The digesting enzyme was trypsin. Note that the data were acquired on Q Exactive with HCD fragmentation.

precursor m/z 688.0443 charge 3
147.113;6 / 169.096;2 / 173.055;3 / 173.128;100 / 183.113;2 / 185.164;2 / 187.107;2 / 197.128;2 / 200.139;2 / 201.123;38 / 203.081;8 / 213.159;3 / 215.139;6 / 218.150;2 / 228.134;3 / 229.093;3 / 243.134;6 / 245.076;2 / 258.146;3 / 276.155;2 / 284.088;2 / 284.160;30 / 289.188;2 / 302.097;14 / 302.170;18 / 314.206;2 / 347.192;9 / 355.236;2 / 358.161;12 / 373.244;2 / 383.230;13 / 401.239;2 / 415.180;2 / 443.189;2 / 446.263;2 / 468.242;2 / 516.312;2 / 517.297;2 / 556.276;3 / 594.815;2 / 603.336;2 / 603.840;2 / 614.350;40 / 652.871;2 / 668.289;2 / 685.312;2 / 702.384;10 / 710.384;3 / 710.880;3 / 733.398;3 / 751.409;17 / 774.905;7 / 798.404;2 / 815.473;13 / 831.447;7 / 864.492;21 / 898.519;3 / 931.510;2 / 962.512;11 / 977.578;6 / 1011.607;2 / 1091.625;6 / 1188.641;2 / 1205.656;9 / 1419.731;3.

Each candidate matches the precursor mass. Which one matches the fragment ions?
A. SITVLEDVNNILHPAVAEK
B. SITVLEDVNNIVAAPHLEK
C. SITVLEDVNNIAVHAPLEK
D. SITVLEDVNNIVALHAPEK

SITVLEDVNNILHPAVAEK, labeled A.

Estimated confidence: confident, 99%
Annotated peaks:
- y1, 147.113
- y2, 276.155
- y3, 347.192
- y4, 446.263
- y5, 517.297
- y6, 614.350
- y7, 751.409
- y8, 864.492
- y9, 977.578
- y10, 1091.625
- y11, 1205.656
- y11²⁺, 603.336
- y12²⁺, 652.871
- y13²⁺, 710.384
- y14²⁺, 774.905
- y15²⁺, 831.447
- y17²⁺, 931.510
- b2, 201.123
- b3, 302.170
- b4, 401.239
- y2-H2O, 258.146
- y7-H2O, 733.398
- y11-NH3, 1188.641
- b2-H2O, 183.113
- b3-H2O, 284.160
- b4-H2O, 383.230
- a2, 173.128
- a4, 373.244
- int. PA, 169.096
- int. VL-CO, 185.164
- int. IT-H2O, 197.128
- int. NI-CO, 200.139
- int. VL, 213.159
- int. IT, 215.139
- int. NI, 228.134
- int. NN, 229.093
- int. LE, 243.134
- int. ED, 245.076
- int. ITV, 314.206
- int. LED, 358.161
- int. DVNN, 443.189
- int. PAVAE, 468.242
- y11²⁺ isotope, 603.840
- y13²⁺ isotope, 710.880